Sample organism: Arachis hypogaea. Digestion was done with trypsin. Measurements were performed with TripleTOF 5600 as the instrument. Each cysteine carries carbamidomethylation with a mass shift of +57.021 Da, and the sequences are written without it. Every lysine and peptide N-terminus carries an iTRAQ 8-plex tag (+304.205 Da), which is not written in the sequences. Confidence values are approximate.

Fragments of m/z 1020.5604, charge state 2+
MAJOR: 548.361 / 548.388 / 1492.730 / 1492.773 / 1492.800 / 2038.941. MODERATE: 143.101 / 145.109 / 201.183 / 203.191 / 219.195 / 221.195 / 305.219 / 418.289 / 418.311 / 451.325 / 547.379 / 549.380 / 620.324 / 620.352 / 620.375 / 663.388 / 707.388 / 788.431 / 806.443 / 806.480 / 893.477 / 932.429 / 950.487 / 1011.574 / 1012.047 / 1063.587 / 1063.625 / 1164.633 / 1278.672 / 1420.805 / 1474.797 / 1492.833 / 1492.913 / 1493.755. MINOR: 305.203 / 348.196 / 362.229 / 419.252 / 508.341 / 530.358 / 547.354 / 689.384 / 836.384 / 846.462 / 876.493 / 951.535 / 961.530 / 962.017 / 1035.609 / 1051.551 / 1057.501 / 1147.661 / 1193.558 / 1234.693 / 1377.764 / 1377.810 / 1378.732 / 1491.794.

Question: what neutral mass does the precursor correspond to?
Subtract 1.00728 from the m/z and multiply the result by 2: 2039.106 Da.

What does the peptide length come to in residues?
The peptide has 14 residues.

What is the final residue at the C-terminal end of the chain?
K, lysine.

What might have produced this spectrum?
#1 LSDSVSGLTNVDPK 0.99

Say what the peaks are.
418.289 b1, 451.325 y1, 530.358 y2-H2O, 548.361 y2, 620.352 b3, 663.388 y3, 689.384 b4-H2O, 707.388 b4, 788.431 b5-H2O, 806.443 b5, 876.493 y5, 893.477 b6, 950.487 b7, 1011.574 prec-H2O++, 1012.047 prec-NH3++, 1063.587 b8, 1147.661 y8, 1164.633 b9, 1234.693 y9, 1278.672 b10, 1377.764 b11, 1420.805 y11, 1474.797 b12-H2O, 1492.773 b12

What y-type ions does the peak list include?
y1, y2, y3, y5, y8, y9 and y11.

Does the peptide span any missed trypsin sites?
None were missed.

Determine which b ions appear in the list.
b1, b3, b4, b5, b6, b7, b8, b9, b10, b11 and b12.

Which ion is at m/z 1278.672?
The peak at m/z 1278.672 comes from b10, that is, the first 10 residues (LSDSVSGLTN), charge 1+.